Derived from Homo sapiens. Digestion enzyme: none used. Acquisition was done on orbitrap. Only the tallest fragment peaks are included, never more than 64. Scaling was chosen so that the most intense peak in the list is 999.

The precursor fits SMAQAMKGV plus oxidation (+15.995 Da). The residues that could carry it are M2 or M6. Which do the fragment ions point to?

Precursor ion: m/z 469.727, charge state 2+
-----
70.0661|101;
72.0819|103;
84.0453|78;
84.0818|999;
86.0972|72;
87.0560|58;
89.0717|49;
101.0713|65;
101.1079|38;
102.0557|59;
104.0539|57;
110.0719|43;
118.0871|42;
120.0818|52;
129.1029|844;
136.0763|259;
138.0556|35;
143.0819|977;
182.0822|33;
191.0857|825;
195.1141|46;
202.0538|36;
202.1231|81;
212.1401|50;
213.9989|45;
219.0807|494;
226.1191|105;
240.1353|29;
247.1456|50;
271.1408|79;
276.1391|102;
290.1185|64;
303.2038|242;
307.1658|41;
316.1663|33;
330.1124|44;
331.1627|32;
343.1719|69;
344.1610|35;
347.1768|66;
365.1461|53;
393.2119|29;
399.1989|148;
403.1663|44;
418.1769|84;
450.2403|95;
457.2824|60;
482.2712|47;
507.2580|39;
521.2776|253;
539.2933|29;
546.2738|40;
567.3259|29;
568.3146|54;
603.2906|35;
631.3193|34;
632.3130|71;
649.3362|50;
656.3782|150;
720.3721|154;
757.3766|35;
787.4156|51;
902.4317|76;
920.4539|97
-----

It is on M6, making the peptide SMAQAM(+15.99)KGV. Localization to M6 is in line with b2 at 219.0807, y5 at 521.2776 and y7 at 720.3721; localization to M2 is not.

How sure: high, 99%
Peak assignments:
  72.0819 imm. V
  84.0453 imm. Q-NH3
  84.0818 imm. K-NH3
  101.0713 imm. Q
  101.1079 imm. K
  104.0539 imm. M
  118.0871 y1
  191.0857 a2
  219.0807 b2
  271.1408 internal-AQA
  290.1185 b3
  303.2038 y3
  347.1768 internal-AM(+15.99)K
  418.1769 b4
  450.2403 y4
  457.2824 y5-CH4SO
  521.2776 y5
  632.3130 y6-NH3
  649.3362 y6
  656.3782 y7-CH4SO
  720.3721 y7
  787.4156 y8-CH4SO